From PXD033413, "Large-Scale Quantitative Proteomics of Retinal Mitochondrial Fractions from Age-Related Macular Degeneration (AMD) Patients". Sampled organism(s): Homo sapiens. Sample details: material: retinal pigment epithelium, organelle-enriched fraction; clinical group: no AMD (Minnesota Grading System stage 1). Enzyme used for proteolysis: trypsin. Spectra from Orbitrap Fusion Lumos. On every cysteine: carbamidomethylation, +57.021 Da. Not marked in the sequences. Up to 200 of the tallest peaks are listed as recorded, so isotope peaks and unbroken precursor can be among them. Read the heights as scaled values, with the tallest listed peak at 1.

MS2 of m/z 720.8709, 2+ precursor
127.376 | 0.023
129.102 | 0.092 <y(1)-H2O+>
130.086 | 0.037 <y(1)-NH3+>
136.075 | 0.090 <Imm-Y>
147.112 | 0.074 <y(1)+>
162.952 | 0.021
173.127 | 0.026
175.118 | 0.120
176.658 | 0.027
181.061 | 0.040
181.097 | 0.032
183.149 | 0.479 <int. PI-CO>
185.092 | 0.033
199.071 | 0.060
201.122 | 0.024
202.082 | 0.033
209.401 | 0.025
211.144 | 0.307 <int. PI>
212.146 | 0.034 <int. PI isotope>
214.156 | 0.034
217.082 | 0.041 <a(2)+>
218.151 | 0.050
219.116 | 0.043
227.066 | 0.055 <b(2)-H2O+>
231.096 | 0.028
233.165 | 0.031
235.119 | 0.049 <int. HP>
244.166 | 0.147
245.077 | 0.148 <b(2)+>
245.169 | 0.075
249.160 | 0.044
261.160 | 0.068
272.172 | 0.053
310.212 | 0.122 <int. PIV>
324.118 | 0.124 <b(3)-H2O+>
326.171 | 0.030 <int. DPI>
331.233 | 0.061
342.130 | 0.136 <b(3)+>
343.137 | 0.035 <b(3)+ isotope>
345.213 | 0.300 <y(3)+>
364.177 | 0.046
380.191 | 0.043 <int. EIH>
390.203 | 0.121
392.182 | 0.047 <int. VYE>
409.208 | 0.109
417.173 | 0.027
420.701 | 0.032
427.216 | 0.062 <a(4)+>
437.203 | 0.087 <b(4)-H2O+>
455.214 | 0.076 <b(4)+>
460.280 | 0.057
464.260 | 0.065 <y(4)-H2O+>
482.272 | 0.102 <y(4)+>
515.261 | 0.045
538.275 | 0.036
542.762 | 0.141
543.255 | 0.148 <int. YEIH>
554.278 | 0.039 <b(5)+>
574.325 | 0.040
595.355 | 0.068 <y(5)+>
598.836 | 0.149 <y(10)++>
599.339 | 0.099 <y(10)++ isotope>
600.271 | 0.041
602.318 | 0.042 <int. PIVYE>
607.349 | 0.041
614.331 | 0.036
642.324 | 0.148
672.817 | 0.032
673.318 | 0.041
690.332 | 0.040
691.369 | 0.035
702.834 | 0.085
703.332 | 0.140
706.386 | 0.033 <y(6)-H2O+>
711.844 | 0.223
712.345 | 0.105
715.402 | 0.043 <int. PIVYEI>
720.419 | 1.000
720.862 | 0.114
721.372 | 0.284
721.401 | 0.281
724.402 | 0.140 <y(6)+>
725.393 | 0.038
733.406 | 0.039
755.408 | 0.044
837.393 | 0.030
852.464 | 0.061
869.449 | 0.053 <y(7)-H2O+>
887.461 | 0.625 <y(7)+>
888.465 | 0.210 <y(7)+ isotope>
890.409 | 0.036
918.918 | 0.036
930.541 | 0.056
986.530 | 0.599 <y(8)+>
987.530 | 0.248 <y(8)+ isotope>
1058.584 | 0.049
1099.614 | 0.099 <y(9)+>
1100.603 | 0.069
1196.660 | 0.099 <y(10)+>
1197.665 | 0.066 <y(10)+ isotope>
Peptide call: EDPIVYEIHPTK (very strong, 99%)
PTMs: none | Formula: C66H101N15O21 | Calculated mass: 1439.7296 Da | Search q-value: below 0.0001 | Protein's organism: Homo sapiens